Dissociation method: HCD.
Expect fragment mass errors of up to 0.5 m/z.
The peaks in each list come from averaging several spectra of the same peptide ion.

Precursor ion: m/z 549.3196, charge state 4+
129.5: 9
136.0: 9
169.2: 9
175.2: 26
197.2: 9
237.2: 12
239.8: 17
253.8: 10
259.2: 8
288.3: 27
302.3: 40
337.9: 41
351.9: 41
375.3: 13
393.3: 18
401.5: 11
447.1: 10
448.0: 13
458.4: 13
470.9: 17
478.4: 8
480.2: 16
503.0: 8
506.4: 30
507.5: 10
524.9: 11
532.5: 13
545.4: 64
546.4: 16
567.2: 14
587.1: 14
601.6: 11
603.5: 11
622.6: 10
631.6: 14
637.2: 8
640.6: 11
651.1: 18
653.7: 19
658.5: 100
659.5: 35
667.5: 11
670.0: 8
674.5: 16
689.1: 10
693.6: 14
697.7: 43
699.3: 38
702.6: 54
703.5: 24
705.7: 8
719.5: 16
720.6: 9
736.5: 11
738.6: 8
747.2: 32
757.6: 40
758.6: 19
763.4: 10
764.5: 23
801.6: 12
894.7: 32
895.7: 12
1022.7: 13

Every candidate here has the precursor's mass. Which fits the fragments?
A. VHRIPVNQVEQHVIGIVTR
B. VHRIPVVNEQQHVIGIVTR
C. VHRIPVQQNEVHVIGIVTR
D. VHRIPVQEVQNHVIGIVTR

B fits best. Ion matches (b and y): 28 for A, 32 for B, 27 for C and 26 for D.

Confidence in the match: secure
Annotation:
y1: 175.2
y3: 375.3
y5: 545.4
y6: 658.5
y7: 757.6
y8: 894.7
y8^2+: 448.0
y9: 1022.7
y12^2+: 697.7
y13^2+: 747.2
y18^3+: 699.3
b2: 237.2
b3: 393.3
b3^2+: 197.2
b4: 506.4
b4^2+: 253.8
b5: 603.5
b5^2+: 302.3
b6: 702.6
b6^2+: 351.9
b7: 801.6
b7^2+: 401.5
b8^2+: 458.4
b10^2+: 587.1
b11^2+: 651.1
b12^2+: 719.5
y2-NH3: 259.2
a4: 478.4
a6 or b18^3+: 674.5
b4 13C: 507.5
y5 13C: 546.4
y6 13C: 659.5
b6 13C: 703.5
y7 13C: 758.6
y8 13C: 895.7